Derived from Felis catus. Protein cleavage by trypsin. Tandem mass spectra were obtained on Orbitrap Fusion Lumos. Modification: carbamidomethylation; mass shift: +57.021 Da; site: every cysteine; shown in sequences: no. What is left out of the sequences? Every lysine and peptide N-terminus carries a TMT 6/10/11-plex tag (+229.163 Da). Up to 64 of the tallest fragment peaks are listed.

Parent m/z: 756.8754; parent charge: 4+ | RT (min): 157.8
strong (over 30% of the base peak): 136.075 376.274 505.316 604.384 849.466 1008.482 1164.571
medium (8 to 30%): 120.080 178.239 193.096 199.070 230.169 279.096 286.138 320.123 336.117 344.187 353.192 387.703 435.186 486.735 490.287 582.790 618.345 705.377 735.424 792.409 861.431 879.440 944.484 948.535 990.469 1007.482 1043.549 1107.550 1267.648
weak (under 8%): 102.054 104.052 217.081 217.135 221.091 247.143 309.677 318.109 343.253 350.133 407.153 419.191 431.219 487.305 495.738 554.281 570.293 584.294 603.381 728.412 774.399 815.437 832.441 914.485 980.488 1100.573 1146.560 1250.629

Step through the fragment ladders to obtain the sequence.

Neutral mass 3023.472 Da (precursor m/z 756.8754, 4+).

y series read C-terminus first; origin at water plus a proton (19.018):
y1 376.274: +357.256 = K(+229.16)
y2 505.316: +129.042 = E
y3 604.384: +99.068 = V
y4 735.424: +131.040 = M
y5 849.466: +114.042 = N
y6 948.535: +99.069 = V
y 1267.648: +319.113 = a gap of unknown composition
Gap from the last y ion to MH+: 1756.83 = a gap of unknown composition

Reading from the N-terminal end, the b series starts at a proton (1.007):
b1 343.253: +342.246 = L/I with the terminal +229.16
b2 490.287: +147.034 = M(+15.99)
b3 618.345: +128.058 = Q
b4 705.377: +87.032 = S
b5 792.409: +87.032 = S
b6 879.440: +87.031 = S
b7 1008.482: +129.042 = E
b8 1107.550: +99.068 = V
b9 1164.571: +57.021 = G

Between the cleavages of b 1164.571 and y 1267.648, by the precursor mass: 593.27 = a gap of unknown composition

These steps get as far as LM[+15.9949]QSSSEVG[gap 593.27][gap 319.113]VNMVEK, leaving the gaps open. Any L could be I.

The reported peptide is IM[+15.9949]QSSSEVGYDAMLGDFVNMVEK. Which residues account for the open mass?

YDAML weighs 593.252, for the gap of 593.27.
GDF weighs 319.117, for the gap of 319.113.
The whole peptide comes to 3023.470 Da, against 3023.472 measured.

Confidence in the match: confident
Peak annotations:
mz,ion
102.054,immonium E
104.052,immonium M
120.080,immonium F
136.075,immonium Y
193.096,int(GY-CO)
199.070,int(SE-H2O)
217.081,int(SE)
221.091,int(GY)
230.169,cleaved tag
247.143,int(FV)
279.096,int(YD)
286.138,int(EVG)
318.109,int(DAM)
320.123,int(GDF)
336.117,int(GYD)
343.253,b1
350.133,int(YDA)
376.274,y1
407.153,int(GYDA)
419.191,int(GDFV)
435.186,int(VGYD)
487.305,y2-H2O
490.287,b2
505.316,y2
604.384,y3
618.345,b3
705.377,b4
728.412,b5-CH4SO
735.424,y4
774.399,b5-H2O
792.409,b5
815.437,b6-CH4SO
832.441,y5-NH3
849.466,y5
861.431,b6-H2O
879.440,b6
944.484,b7-CH4SO
948.535,y6
980.488,a7
990.469,b7-H2O
1008.482,b7
1043.549,b8-CH4SO
1100.573,b9-CH4SO
1107.550,b8
1146.560,b9-H2O
1164.571,b9
1250.629,y9-NH3
1267.648,y9